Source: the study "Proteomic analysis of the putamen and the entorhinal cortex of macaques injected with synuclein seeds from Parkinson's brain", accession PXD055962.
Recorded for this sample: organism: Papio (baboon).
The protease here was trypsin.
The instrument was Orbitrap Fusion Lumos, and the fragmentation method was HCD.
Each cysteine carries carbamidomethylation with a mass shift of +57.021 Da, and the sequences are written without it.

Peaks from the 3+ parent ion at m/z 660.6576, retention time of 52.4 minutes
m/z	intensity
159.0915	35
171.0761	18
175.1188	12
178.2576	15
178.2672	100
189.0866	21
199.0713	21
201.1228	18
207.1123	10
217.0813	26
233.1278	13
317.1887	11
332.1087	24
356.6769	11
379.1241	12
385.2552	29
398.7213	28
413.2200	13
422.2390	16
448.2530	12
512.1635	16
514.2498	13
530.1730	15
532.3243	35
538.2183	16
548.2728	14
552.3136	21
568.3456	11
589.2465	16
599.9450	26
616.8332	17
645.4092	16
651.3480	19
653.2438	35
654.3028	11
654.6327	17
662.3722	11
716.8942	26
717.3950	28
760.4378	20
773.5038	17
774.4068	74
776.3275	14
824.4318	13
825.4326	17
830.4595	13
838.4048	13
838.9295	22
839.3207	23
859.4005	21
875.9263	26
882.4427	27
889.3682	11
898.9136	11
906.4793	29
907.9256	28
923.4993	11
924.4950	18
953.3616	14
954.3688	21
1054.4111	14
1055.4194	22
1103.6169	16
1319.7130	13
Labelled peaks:
175.1188,y1 +R
385.2552,y3 +PL
532.3243,y4 +F
645.4092,y5 +L
773.5038,y6 +K
1103.6169,y9 +TND
552.3136,y9++
616.8332,y10++ +E
716.8942,y12++ +IS
774.4068,y13++ +D
838.9295,y14++ +E
882.4427,y15++ +S
217.0813,b2 +ES
651.3480,y11-H2O++
199.0713,b2-H2O
530.1730,b5-H2O
189.0866,a2
332.1087,int(SED)
717.3950,y12++ isotope
Possible sequences:
  ESSEDISETNDKLFPLR: 99%
Mods: none
Calculated mass: 1978.9484 Da
Precursor error: +1.3 ppm
Explained intensity: 35%
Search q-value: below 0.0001
Protein: Reticulon (RTN3, A0A2I3LIZ9)
Neutral mass: 1978.951 Da
Looks chimeric with: YPIEHGIITNWDDM(ox)EK (3+), giving y4 538.2183, y5 653.2438, y6 839.3207, b8 923.4993, y7 953.3616, y8 1054.4111